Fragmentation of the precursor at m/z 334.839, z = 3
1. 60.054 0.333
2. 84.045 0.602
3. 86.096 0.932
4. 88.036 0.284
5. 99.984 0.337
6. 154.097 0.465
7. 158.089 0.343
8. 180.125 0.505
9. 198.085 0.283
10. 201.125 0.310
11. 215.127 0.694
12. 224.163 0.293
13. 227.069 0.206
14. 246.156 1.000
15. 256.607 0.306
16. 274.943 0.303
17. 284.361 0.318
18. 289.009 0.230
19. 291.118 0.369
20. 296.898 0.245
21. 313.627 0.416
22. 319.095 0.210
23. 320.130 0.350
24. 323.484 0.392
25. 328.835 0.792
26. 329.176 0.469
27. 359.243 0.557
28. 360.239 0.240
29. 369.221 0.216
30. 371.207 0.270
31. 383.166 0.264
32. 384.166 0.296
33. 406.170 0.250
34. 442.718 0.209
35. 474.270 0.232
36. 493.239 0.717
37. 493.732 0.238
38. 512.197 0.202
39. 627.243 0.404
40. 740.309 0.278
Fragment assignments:
246.156	y2
359.243	y3
180.125	y3++
474.270	y4
371.207	y6-H2O++
227.069	b2-NH3
383.166	b3-NH3
256.607	b4-NH3++
627.243	b5-NH3
313.627	b5-H2O++
740.309	b6-NH3
328.835	precursor-H2O+++
84.045	imm. E-H2O
86.096	imm. L/I
Proposed peptide: QDREDLAR (confidence 0.85)
Mods: none
Calculated mass: 1001.4890 Da
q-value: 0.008
Protein match: Phage-shock protein (pspA, I3R7X6)
Protein's organism: Haloferax mediterranei

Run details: The sample was obtained from Haloferax mediterranei ATCC 33500. Sample conditions: strain: R-4 (ATCC 33500); material: membrane fraction (detergent micelles); genotype: wild type; treatment: anaerobic with 50 mM nitrate (denitrifying); time: 6 days anaerobic incubation; medium: 20% salt water with 0.5% yeast extract; extract: Triton X-100 solubilised membrane proteins; method: reversed-phase peptide LC, positive ESI QTOF, Auto MS/MS. The protease here was trypsin. Precursor fragmentation: CID.